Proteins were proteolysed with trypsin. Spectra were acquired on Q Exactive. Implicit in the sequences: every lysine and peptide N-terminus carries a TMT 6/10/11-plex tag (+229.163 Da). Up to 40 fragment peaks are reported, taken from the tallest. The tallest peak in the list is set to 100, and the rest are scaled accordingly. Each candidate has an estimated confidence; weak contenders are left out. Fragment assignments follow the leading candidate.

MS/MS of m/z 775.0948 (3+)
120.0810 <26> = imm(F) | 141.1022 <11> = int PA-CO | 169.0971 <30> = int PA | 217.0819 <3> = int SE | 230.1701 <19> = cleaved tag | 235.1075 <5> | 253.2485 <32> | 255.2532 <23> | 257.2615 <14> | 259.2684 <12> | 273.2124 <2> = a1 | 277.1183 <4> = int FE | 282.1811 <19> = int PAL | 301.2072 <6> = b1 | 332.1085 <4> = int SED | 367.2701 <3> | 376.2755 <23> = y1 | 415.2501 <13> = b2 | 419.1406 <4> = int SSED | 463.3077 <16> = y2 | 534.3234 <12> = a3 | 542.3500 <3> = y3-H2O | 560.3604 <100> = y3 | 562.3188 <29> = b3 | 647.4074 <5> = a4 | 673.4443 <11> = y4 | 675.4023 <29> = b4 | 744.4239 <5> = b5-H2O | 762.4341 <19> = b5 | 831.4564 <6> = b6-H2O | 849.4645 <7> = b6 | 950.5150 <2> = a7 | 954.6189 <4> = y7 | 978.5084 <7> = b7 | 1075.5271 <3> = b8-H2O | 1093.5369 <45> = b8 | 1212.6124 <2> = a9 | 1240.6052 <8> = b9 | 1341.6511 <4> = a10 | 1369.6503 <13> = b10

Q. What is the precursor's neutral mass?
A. 2322.263 Da, calculated as (m/z − 1.00728) × 3.

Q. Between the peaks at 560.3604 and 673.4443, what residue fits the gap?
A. A residue mass of 113.0841, that of leucine or isoleucine (L/I), matches the observed gap of 113.0839.

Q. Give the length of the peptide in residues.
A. It contains 17 residues.

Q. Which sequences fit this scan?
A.
- ANFLSSEDFEPALIPSK - almost certain, 99%

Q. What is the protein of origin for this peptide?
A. Calnexin homolog (O82709, Pisum sativum), residues 215 to 231; number of other genes with the same peptide: 1.

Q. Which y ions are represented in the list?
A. y1, y2, y3, y4 and y7.

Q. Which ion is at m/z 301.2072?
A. The peak at m/z 301.2072 comes from b1, that is, the first residue (A), charge 1+.